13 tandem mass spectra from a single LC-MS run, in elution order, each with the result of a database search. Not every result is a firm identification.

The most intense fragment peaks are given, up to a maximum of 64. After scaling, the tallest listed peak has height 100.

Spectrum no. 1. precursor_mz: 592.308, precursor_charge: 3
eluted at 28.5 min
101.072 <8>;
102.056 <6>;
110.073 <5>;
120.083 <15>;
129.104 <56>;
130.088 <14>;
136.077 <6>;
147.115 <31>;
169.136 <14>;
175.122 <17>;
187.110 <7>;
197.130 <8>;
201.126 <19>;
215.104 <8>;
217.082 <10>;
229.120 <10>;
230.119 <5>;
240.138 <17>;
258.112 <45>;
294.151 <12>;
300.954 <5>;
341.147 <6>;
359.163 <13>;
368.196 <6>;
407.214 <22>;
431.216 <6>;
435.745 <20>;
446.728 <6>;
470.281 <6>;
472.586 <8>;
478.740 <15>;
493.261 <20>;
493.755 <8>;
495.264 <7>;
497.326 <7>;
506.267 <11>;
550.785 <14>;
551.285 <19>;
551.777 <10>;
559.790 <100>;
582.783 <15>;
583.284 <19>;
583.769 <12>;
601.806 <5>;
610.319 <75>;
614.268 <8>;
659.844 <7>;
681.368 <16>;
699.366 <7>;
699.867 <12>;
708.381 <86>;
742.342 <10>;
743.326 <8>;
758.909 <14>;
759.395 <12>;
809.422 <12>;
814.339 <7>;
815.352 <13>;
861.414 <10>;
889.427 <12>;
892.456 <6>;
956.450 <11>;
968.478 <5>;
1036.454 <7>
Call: unknown

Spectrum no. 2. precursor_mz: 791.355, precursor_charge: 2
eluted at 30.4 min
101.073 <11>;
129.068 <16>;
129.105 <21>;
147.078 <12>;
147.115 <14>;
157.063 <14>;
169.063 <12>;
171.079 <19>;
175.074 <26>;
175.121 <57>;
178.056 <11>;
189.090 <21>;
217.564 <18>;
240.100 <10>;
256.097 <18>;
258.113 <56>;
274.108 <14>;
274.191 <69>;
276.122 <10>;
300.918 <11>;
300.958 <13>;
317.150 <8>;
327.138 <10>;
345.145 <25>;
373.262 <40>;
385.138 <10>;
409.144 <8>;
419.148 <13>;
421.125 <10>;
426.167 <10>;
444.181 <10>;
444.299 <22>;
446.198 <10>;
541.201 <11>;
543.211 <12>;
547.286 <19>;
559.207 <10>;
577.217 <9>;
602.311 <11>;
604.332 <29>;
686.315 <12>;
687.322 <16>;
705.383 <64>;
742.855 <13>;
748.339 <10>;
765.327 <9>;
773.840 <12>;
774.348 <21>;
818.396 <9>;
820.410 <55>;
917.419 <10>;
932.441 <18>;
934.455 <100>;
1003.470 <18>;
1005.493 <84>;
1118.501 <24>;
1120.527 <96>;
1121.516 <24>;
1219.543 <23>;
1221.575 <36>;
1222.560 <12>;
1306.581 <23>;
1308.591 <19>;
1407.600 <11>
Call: no peptide assigned

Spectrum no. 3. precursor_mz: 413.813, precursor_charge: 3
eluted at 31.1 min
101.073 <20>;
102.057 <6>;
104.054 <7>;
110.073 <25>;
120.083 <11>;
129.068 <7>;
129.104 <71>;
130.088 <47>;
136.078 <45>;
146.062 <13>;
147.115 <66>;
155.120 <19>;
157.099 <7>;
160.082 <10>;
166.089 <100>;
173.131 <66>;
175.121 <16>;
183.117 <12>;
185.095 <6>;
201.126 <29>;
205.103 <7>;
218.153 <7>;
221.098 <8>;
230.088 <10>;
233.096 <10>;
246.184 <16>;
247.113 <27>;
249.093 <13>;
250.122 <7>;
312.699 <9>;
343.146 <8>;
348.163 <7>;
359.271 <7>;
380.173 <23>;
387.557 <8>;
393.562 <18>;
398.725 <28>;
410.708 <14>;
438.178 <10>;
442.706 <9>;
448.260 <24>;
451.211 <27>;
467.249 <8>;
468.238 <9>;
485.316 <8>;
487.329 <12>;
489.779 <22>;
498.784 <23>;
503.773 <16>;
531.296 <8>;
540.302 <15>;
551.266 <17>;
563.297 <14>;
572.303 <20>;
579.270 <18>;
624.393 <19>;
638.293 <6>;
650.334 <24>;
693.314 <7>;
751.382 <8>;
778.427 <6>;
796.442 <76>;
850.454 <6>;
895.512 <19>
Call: none found

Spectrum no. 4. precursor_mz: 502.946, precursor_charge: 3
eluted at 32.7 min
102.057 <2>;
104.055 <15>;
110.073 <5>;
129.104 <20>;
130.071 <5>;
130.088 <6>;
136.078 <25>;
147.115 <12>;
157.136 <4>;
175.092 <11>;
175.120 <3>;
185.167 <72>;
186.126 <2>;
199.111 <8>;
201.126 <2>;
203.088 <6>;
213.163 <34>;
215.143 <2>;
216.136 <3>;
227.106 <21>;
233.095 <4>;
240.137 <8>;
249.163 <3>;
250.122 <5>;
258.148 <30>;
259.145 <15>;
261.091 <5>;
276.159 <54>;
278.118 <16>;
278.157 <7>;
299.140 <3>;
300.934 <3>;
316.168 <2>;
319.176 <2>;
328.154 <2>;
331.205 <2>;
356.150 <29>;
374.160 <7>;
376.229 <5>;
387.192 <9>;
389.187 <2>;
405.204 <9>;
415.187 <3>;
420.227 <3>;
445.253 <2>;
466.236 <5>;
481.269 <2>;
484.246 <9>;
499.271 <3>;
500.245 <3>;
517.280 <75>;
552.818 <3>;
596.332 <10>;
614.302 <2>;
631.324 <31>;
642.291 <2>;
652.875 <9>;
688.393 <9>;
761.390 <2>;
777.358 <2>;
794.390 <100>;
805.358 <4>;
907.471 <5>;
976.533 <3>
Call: MAISKEDKNVIMK
Reliability: high
Alternatives: none
Modified residues: none
Bonds covered: 7 of 12
Ions assigned:
102.057 <2> <imm E>;
104.055 <15> <imm M>;
110.073 <5> <n/a>;
129.104 <20> <y1-H2O>;
130.071 <5> <n/a>;
130.088 <6> <y1-NH3>;
136.078 <25> <n/a>;
147.115 <12> <y1>;
157.136 <4> <n/a>;
175.092 <11> <a2>;
175.120 <3> <n/a>;
185.167 <72> <n/a>;
186.126 <2> <n/a>;
199.111 <8> <n/a>;
201.126 <2> <n/a>;
203.088 <6> <b2>;
213.163 <34> <n/a>;
215.143 <2> <n/a>;
216.136 <3> <n/a>;
227.106 <21> <n/a>;
233.095 <4> <n/a>;
240.137 <8> <n/a>;
249.163 <3> <n/a>;
250.122 <5> <n/a>;
258.148 <30> <n/a>;
259.145 <15> <n/a>;
261.091 <5> <n/a>;
276.159 <54> <n/a>;
278.118 <16> <n/a>;
278.157 <7> <y2>;
299.140 <3> <n/a>;
300.934 <3> <n/a>;
316.168 <2> <n/a>;
319.176 <2> <n/a>;
328.154 <2> <n/a>;
331.205 <2> <n/a>;
356.150 <29> <n/a>;
374.160 <7> <n/a>;
376.229 <5> <n/a>;
387.192 <9> <n/a>;
389.187 <2> <n/a>;
405.204 <9> <n/a>;
415.187 <3> <n/a>;
420.227 <3> <n/a>;
445.253 <2> <n/a>;
466.236 <5> <n/a>;
481.269 <2> <n/a>;
484.246 <9> <n/a>;
499.271 <3> <n/a>;
500.245 <3> <n/a>;
517.280 <75> <n/a>;
552.818 <3> <y9++>;
596.332 <10> <y10++>;
614.302 <2> <n/a>;
631.324 <31> <n/a>;
642.291 <2> <n/a>;
652.875 <9> <y11++>;
688.393 <9> <y12++>;
761.390 <2> <n/a>;
777.358 <2> <n/a>;
794.390 <100> <n/a>;
805.358 <4> <n/a>;
907.471 <5> <n/a>;
976.533 <3> <y8>

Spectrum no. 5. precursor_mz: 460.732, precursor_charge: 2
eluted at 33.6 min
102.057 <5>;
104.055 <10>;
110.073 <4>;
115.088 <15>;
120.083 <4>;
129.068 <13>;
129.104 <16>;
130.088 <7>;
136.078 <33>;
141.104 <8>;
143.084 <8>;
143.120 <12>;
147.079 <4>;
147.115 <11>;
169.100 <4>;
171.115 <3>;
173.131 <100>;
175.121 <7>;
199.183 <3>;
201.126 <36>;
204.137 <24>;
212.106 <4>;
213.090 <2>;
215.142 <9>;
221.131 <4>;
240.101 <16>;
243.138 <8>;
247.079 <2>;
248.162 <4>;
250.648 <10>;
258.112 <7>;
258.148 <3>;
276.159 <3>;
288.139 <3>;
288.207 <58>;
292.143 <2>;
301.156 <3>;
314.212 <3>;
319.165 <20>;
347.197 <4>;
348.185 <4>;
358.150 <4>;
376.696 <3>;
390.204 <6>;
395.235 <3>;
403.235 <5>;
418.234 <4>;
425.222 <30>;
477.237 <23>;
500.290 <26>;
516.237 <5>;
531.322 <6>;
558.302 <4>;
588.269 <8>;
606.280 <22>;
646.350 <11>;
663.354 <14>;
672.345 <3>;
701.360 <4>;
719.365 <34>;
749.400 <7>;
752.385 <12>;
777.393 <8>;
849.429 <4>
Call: EQYPDIR
Reliability: high
Alternatives: none
Modified residues: none
Bonds covered: 5 of 6
Ions assigned:
102.057 <5> <a1>;
104.055 <10> <n/a>;
110.073 <4> <n/a>;
115.088 <15> <n/a>;
120.083 <4> <n/a>;
129.068 <13> <n/a>;
129.104 <16> <n/a>;
130.088 <7> <n/a>;
136.078 <33> <imm Y>;
141.104 <8> <n/a>;
143.084 <8> <n/a>;
143.120 <12> <n/a>;
147.079 <4> <n/a>;
147.115 <11> <n/a>;
169.100 <4> <n/a>;
171.115 <3> <n/a>;
173.131 <100> <n/a>;
175.121 <7> <y1>;
199.183 <3> <n/a>;
201.126 <36> <n/a>;
204.137 <24> <n/a>;
212.106 <4> <n/a>;
213.090 <2> <n/a>;
215.142 <9> <n/a>;
221.131 <4> <n/a>;
240.101 <16> <b2-H2O>;
243.138 <8> <n/a>;
247.079 <2> <n/a>;
248.162 <4> <n/a>;
250.648 <10> <y4++>;
258.112 <7> <b2>;
258.148 <3> <n/a>;
276.159 <3> <n/a>;
288.139 <3> <n/a>;
288.207 <58> <y2>;
292.143 <2> <n/a>;
301.156 <3> <n/a>;
314.212 <3> <n/a>;
319.165 <20> <n/a>;
347.197 <4> <n/a>;
348.185 <4> <n/a>;
358.150 <4> <n/a>;
376.696 <3> <n/a>;
390.204 <6> <n/a>;
395.235 <3> <n/a>;
403.235 <5> <y3>;
418.234 <4> <n/a>;
425.222 <30> <n/a>;
477.237 <23> <n/a>;
500.290 <26> <y4>;
516.237 <5> <n/a>;
531.322 <6> <n/a>;
558.302 <4> <n/a>;
588.269 <8> <n/a>;
606.280 <22> <n/a>;
646.350 <11> <n/a>;
663.354 <14> <y5>;
672.345 <3> <n/a>;
701.360 <4> <n/a>;
719.365 <34> <n/a>;
749.400 <7> <n/a>;
752.385 <12> <n/a>;
777.393 <8> <n/a>;
849.429 <4> <n/a>

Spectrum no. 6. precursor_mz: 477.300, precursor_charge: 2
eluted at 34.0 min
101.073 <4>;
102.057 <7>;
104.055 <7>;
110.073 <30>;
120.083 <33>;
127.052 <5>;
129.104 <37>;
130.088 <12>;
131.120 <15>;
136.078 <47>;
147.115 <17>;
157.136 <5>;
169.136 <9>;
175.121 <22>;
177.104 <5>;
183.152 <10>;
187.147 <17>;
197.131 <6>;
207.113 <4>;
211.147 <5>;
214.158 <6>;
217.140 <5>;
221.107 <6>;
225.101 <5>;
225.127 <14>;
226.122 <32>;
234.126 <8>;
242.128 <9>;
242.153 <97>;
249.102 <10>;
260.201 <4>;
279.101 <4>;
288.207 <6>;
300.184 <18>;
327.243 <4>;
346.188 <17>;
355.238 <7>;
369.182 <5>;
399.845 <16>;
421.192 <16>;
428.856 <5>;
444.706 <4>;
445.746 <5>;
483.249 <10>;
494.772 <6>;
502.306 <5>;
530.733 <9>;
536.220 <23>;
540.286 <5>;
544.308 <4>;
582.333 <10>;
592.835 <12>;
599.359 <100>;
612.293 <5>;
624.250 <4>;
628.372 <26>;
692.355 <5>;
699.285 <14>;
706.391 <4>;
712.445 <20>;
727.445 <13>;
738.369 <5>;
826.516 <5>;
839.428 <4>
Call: unassigned

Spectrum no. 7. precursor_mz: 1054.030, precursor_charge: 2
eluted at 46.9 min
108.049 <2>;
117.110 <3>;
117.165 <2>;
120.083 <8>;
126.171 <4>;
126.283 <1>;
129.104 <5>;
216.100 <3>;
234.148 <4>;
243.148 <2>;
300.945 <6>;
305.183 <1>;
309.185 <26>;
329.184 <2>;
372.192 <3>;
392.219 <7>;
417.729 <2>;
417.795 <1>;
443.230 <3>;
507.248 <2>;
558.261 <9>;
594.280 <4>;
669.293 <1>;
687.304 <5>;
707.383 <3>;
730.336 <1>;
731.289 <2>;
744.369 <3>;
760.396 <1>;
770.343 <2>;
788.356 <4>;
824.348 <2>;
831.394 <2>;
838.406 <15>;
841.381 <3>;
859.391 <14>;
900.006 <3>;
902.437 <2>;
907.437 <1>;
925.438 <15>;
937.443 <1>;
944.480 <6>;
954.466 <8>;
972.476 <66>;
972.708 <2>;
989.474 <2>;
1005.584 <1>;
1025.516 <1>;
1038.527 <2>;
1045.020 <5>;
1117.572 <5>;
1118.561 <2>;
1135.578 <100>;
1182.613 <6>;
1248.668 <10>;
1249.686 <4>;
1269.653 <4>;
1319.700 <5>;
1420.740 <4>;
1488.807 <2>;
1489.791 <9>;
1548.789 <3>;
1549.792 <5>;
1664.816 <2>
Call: not identified

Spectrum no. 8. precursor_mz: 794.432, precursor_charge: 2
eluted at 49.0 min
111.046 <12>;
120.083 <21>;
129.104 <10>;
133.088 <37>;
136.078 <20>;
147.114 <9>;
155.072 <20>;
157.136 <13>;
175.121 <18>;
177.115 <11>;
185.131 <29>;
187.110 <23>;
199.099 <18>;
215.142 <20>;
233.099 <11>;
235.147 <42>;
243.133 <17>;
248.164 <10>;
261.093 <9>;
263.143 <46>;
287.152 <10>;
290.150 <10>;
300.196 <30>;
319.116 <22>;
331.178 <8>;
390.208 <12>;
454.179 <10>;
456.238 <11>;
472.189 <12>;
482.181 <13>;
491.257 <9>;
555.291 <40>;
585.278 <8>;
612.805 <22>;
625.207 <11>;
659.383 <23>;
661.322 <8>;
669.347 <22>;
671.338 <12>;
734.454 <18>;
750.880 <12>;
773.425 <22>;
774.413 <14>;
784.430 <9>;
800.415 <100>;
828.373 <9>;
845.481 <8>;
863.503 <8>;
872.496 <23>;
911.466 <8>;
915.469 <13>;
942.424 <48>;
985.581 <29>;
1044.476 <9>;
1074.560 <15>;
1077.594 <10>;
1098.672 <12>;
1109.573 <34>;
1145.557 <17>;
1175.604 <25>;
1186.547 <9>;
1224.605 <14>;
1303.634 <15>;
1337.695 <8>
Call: EMAGTILVNPNTISK
Reliability: very high
Alternatives: none
Modified residues: none
Bonds covered: 7 of 14
Ions assigned:
111.046 <12> <n/a>;
120.083 <21> <n/a>;
129.104 <10> <y1-H2O>;
133.088 <37> <n/a>;
136.078 <20> <n/a>;
147.114 <9> <y1>;
155.072 <20> <n/a>;
157.136 <13> <n/a>;
175.121 <18> <n/a>;
177.115 <11> <n/a>;
185.131 <29> <n/a>;
187.110 <23> <n/a>;
199.099 <18> <n/a>;
215.142 <20> <n/a>;
233.099 <11> <a2>;
235.147 <42> <n/a>;
243.133 <17> <n/a>;
248.164 <10> <n/a>;
261.093 <9> <b2>;
263.143 <46> <n/a>;
287.152 <10> <n/a>;
290.150 <10> <n/a>;
300.196 <30> <n/a>;
319.116 <22> <n/a>;
331.178 <8> <n/a>;
390.208 <12> <n/a>;
454.179 <10> <n/a>;
456.238 <11> <n/a>;
472.189 <12> <b5-H2O>;
482.181 <13> <n/a>;
491.257 <9> <n/a>;
555.291 <40> <n/a>;
585.278 <8> <b6-H2O>;
612.805 <22> <n/a>;
625.207 <11> <n/a>;
659.383 <23> <y6>;
661.322 <8> <n/a>;
669.347 <22> <n/a>;
671.338 <12> <n/a>;
734.454 <18> <n/a>;
750.880 <12> <n/a>;
773.425 <22> <y7>;
774.413 <14> <n/a>;
784.430 <9> <n/a>;
800.415 <100> <n/a>;
828.373 <9> <n/a>;
845.481 <8> <n/a>;
863.503 <8> <n/a>;
872.496 <23> <y8>;
911.466 <8> <b9-H2O>;
915.469 <13> <n/a>;
942.424 <48> <n/a>;
985.581 <29> <y9>;
1044.476 <9> <n/a>;
1074.560 <15> <n/a>;
1077.594 <10> <n/a>;
1098.672 <12> <y10>;
1109.573 <34> <n/a>;
1145.557 <17> <n/a>;
1175.604 <25> <n/a>;
1186.547 <9> <n/a>;
1224.605 <14> <b12-NH3>;
1303.634 <15> <n/a>;
1337.695 <8> <b13-NH3>

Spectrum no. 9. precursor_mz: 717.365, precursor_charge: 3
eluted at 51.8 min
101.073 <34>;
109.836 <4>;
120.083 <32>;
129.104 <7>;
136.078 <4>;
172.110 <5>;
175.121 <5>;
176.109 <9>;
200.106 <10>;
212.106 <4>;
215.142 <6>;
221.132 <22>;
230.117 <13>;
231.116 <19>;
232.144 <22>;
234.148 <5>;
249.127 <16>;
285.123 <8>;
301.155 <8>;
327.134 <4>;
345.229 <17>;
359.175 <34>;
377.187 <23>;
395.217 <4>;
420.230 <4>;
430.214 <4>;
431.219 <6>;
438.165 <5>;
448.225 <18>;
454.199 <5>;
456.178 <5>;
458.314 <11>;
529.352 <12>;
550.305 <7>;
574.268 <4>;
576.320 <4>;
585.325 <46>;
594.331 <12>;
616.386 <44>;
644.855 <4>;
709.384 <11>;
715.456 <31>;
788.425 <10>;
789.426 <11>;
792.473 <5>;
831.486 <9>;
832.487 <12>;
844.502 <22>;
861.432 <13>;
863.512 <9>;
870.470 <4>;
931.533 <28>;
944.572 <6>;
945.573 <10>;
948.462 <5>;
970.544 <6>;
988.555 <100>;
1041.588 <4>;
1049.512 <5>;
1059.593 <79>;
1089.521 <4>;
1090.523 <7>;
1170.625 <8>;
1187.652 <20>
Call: LKNGDIVDVM[+15.9949]TSPNSFGPSR
Reliability: low
Alternatives: none
Ions assigned:
101.073 <34> <n/a>;
109.836 <4> <n/a>;
120.083 <32> <imm F>;
129.104 <7> <n/a>;
136.078 <4> <n/a>;
172.110 <5> <n/a>;
175.121 <5> <y1>;
176.109 <9> <n/a>;
200.106 <10> <y4-NH3++>;
212.106 <4> <n/a>;
215.142 <6> <n/a>;
221.132 <22> <n/a>;
230.117 <13> <n/a>;
231.116 <19> <n/a>;
232.144 <22> <n/a>;
234.148 <5> <n/a>;
249.127 <16> <n/a>;
285.123 <8> <n/a>;
301.155 <8> <n/a>;
327.134 <4> <n/a>;
345.229 <17> <n/a>;
359.175 <34> <n/a>;
377.187 <23> <n/a>;
395.217 <4> <n/a>;
420.230 <4> <n/a>;
430.214 <4> <n/a>;
431.219 <6> <y8++>;
438.165 <5> <n/a>;
448.225 <18> <n/a>;
454.199 <5> <n/a>;
456.178 <5> <n/a>;
458.314 <11> <n/a>;
529.352 <12> <n/a>;
550.305 <7> <n/a>;
574.268 <4> <n/a>;
576.320 <4> <n/a>;
585.325 <46> <n/a>;
594.331 <12> <n/a>;
616.386 <44> <n/a>;
644.855 <4> <n/a>;
709.384 <11> <n/a>;
715.456 <31> <n/a>;
788.425 <10> <n/a>;
789.426 <11> <n/a>;
792.473 <5> <n/a>;
831.486 <9> <n/a>;
832.487 <12> <n/a>;
844.502 <22> <n/a>;
861.432 <13> <y8>;
863.512 <9> <n/a>;
870.470 <4> <n/a>;
931.533 <28> <n/a>;
944.572 <6> <n/a>;
945.573 <10> <n/a>;
948.462 <5> <y9>;
970.544 <6> <n/a>;
988.555 <100> <n/a>;
1041.588 <4> <n/a>;
1049.512 <5> <y10>;
1059.593 <79> <n/a>;
1089.521 <4> <n/a>;
1090.523 <7> <n/a>;
1170.625 <8> <n/a>;
1187.652 <20> <n/a>

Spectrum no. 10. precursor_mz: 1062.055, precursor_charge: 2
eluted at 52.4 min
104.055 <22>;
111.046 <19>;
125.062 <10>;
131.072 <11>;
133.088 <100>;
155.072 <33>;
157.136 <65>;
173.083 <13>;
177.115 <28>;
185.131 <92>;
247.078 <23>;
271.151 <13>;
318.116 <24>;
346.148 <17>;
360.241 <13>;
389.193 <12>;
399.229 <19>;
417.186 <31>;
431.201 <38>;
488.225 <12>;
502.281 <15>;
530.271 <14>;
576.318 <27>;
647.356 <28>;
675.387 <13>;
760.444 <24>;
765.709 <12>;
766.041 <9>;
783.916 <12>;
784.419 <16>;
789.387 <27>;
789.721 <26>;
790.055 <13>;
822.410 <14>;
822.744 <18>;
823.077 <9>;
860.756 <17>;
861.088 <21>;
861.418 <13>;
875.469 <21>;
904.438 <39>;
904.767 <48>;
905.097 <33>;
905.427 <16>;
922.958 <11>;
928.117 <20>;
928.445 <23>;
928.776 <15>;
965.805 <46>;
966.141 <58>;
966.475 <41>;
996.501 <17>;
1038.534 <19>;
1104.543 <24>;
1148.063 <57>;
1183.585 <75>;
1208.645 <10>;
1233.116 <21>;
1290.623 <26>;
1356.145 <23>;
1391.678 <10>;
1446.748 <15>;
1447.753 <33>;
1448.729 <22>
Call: unknown

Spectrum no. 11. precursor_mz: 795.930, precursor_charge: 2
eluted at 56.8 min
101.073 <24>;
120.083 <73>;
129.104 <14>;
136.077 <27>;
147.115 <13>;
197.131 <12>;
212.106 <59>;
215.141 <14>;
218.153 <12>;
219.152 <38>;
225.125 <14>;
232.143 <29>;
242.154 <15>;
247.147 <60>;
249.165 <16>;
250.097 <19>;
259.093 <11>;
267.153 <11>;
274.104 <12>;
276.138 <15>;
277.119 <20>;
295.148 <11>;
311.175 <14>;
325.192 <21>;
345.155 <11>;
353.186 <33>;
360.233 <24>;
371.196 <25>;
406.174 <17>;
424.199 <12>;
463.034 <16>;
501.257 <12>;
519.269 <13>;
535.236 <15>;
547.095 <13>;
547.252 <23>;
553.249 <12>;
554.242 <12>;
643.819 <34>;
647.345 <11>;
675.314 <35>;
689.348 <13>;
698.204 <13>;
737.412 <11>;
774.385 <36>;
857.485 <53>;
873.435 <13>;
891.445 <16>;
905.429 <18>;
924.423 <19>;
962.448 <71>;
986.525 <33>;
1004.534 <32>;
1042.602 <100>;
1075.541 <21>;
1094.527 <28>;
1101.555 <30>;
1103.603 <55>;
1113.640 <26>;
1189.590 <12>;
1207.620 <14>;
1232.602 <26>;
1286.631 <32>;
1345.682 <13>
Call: LGFC[+57.0215]APTDTLVAGLR
Reliability: low
Alternatives: none
Ions assigned:
101.073 <24> <n/a>;
120.083 <73> <imm F>;
129.104 <14> <n/a>;
136.077 <27> <n/a>;
147.115 <13> <n/a>;
197.131 <12> <n/a>;
212.106 <59> <n/a>;
215.141 <14> <n/a>;
218.153 <12> <n/a>;
219.152 <38> <n/a>;
225.125 <14> <n/a>;
232.143 <29> <n/a>;
242.154 <15> <n/a>;
247.147 <60> <n/a>;
249.165 <16> <n/a>;
250.097 <19> <n/a>;
259.093 <11> <n/a>;
267.153 <11> <n/a>;
274.104 <12> <n/a>;
276.138 <15> <n/a>;
277.119 <20> <n/a>;
295.148 <11> <n/a>;
311.175 <14> <n/a>;
325.192 <21> <n/a>;
345.155 <11> <n/a>;
353.186 <33> <n/a>;
360.233 <24> <n/a>;
371.196 <25> <n/a>;
406.174 <17> <n/a>;
424.199 <12> <n/a>;
463.034 <16> <n/a>;
501.257 <12> <n/a>;
519.269 <13> <n/a>;
535.236 <15> <n/a>;
547.095 <13> <n/a>;
547.252 <23> <n/a>;
553.249 <12> <n/a>;
554.242 <12> <n/a>;
643.819 <34> <n/a>;
647.345 <11> <n/a>;
675.314 <35> <n/a>;
689.348 <13> <n/a>;
698.204 <13> <n/a>;
737.412 <11> <n/a>;
774.385 <36> <n/a>;
857.485 <53> <n/a>;
873.435 <13> <n/a>;
891.445 <16> <n/a>;
905.429 <18> <n/a>;
924.423 <19> <n/a>;
962.448 <71> <n/a>;
986.525 <33> <n/a>;
1004.534 <32> <n/a>;
1042.602 <100> <y10>;
1075.541 <21> <n/a>;
1094.527 <28> <n/a>;
1101.555 <30> <n/a>;
1103.603 <55> <n/a>;
1113.640 <26> <y11>;
1189.590 <12> <n/a>;
1207.620 <14> <n/a>;
1232.602 <26> <n/a>;
1286.631 <32> <n/a>;
1345.682 <13> <n/a>

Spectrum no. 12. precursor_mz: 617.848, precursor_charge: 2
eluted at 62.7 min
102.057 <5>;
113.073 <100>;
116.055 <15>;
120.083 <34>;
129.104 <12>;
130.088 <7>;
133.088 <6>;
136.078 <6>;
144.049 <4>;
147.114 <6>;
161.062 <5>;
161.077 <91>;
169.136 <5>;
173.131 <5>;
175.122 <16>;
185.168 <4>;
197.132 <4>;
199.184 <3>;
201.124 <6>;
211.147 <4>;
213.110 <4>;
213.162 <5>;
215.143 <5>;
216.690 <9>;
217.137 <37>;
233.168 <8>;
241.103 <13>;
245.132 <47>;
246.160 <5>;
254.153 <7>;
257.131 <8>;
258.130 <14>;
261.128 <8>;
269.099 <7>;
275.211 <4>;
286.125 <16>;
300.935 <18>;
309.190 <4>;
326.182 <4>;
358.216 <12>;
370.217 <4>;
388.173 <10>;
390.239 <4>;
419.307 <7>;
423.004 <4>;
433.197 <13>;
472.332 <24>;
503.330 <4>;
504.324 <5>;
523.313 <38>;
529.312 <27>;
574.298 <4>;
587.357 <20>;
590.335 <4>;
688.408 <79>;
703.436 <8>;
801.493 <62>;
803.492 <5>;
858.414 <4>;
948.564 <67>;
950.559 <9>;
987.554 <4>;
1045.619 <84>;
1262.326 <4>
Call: unidentified

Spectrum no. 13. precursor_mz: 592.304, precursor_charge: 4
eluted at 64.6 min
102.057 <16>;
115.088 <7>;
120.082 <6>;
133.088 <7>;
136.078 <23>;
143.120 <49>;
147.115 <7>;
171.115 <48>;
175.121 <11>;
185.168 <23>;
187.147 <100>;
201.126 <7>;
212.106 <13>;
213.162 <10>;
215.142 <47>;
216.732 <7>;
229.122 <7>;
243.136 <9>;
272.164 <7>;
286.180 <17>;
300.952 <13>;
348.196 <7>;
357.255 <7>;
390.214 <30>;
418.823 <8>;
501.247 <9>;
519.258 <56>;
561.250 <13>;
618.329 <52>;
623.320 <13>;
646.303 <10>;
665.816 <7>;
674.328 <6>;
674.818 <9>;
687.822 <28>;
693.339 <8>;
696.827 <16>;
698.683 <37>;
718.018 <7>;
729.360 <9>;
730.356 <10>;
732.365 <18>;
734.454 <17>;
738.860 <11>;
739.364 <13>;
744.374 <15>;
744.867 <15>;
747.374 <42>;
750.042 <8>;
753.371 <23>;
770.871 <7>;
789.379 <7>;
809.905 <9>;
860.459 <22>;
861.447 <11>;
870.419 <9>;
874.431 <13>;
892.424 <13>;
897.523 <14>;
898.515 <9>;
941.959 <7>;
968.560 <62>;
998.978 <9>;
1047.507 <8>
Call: unidentified

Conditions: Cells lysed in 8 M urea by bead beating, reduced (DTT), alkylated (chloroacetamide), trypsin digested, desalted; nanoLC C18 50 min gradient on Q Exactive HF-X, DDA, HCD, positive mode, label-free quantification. Sample conditions: material: bacterial cells; medium: meat simulation medium; time: exponential growth phase. Digestion enzyme: trypsin. Acquired on Q Exactive HF-X with HCD.